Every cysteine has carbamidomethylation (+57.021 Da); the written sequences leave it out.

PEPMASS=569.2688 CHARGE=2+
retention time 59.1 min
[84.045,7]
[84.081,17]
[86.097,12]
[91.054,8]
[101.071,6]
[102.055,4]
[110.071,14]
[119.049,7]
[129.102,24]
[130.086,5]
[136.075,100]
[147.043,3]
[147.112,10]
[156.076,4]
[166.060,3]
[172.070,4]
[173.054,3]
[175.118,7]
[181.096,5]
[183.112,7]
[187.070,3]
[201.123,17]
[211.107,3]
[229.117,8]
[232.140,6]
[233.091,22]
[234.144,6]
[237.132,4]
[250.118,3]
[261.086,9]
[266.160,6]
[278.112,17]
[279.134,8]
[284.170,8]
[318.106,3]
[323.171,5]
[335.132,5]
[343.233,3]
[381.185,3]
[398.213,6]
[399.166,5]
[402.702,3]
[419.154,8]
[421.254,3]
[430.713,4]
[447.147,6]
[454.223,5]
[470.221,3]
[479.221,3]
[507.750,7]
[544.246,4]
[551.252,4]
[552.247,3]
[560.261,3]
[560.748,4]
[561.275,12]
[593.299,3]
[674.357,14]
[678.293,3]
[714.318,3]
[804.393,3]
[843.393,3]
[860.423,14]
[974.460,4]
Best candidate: YNGEIYNHK
Estimated confidence: 0.99
Mods: none | Theoretical neutral mass: 1136.5251 Da | Mass error: -1.8 ppm | Share of listed intensity explained: 64% | Cleavages seen: 8 of 8 | Source protein: Asparagine synthetase [glutamine-hydrolyzing] (ASNS, P08243) | Precursor neutral mass: 1136.523 Da | Residues whose order the peaks leave open: none
Fragment annotation: imm. E-H2O = 84.045 | imm. K-NH3 = 84.081 | imm. L/I = 86.097 | imm. E = 102.055 | imm. H = 110.071 | y1-H2O+ = 129.102 | y1-NH3+ = 130.086 | imm. Y = 136.075 | y1+ = 147.112 | internal NG = 172.070 | internal GE = 187.070 | a2+ = 250.118 | b2-NH3+ = 261.086 | y2-H2O+ = 266.160 | b2+ = 278.112 | y2+ = 284.170 | b3-NH3+ = 318.106 | b3+ = 335.132 | y3-NH3+ = 381.185 | y3+ = 398.213 | y7++ = 430.713 | b4-NH3+ = 447.147 | y8-NH3++ = 479.221 | y4-NH3+ = 544.246 | p-H2O++ = 560.261 | p-NH3++ = 560.748 | y4+ = 561.275 | y5+ = 674.357 | y7-NH3+ = 843.393 | y7+ = 860.423 | y8+ = 974.460

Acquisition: The sample was taken from Homo sapiens. The sample: material: glioblastoma cell line cells. Fragmentation was done with HCD.